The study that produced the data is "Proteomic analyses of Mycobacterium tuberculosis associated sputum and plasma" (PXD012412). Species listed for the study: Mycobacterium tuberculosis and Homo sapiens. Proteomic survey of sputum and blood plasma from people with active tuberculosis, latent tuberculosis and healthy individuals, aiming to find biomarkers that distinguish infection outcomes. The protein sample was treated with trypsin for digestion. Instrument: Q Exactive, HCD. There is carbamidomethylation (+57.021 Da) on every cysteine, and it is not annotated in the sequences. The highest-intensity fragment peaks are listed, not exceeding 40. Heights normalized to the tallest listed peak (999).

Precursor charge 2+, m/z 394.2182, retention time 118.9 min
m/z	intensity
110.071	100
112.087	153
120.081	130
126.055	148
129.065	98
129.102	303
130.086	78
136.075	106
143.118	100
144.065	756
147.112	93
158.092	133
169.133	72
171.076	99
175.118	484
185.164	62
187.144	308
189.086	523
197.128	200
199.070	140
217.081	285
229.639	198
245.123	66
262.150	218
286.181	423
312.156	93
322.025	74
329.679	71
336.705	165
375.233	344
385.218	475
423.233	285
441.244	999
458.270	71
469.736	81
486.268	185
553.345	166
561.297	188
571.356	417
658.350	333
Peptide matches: unidentified
Measured neutral mass: 786.422 Da